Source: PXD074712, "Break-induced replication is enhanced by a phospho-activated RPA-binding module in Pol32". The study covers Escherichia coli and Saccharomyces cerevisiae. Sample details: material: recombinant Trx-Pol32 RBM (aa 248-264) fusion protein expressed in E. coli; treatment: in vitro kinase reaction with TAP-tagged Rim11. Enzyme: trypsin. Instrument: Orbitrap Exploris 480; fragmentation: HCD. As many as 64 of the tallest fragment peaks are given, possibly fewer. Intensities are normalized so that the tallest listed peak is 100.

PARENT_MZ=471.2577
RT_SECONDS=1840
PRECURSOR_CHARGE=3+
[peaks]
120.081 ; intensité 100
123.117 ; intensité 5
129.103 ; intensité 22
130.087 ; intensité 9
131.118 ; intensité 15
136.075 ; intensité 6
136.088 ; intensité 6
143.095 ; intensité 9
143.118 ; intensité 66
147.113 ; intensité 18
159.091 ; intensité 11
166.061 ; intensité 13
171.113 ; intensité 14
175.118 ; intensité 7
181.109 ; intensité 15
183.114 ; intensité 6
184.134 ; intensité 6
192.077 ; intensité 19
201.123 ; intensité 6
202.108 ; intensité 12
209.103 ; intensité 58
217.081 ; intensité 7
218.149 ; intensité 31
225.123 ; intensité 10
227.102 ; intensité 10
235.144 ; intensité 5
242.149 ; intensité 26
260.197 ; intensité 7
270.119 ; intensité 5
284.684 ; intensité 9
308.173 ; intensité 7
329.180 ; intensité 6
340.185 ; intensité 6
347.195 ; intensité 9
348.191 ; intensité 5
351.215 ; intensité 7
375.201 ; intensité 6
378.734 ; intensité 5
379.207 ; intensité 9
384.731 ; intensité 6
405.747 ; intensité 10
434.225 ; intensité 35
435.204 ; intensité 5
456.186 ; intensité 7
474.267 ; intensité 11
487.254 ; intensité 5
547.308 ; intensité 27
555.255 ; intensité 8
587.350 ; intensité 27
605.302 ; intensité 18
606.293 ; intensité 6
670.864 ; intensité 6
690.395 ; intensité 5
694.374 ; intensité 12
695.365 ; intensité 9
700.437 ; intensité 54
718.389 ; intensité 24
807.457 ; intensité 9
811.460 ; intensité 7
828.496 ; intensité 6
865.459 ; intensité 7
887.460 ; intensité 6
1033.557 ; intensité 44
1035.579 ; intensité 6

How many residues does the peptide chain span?
13 amino acid residues.

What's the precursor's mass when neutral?
1410.751 Da, calculated as (m/z − 1.00728) × 3.

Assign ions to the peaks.
147.113	y1 +K
218.149	y2 +A
347.195	y3 +E
434.225	y4 +S
547.308	y5 +L
694.374	y6 +F
807.457	y7 +L
1033.557	y9 +PE
670.864	y12 2+ +VAH
171.113	b2 +AV
242.149	b3 +A
379.207	b4 +H
605.302	b6 +PE
718.389	b7 +L
865.459	b8 +F
129.103	y1-H2O
130.087	y1-NH3
201.123	y2-NH3
329.180	y3-H2O
209.103	y4-NH3 2+
143.118	a2
351.215	a4
690.395	a7
217.081	int. SE
227.102	int. PE
308.173	int. VAH
340.185	int. PEL
348.191	int. FLS
487.254	int. PELF
120.081	immonium F

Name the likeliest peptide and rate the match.
AVAHPELFLSEAK
Estimated probability: 0.99

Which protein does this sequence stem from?
PTS system fructose-specific EIIB'BC component (fruA, P20966, Escherichia coli), residues 70 to 82.

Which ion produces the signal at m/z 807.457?
The ion y7 gives the peak at m/z 807.457; it corresponds to the last 7 residues (LFLSEAK), charge 1+.

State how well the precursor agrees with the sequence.
Calc. m/z 471.2575, error +0.4 ppm.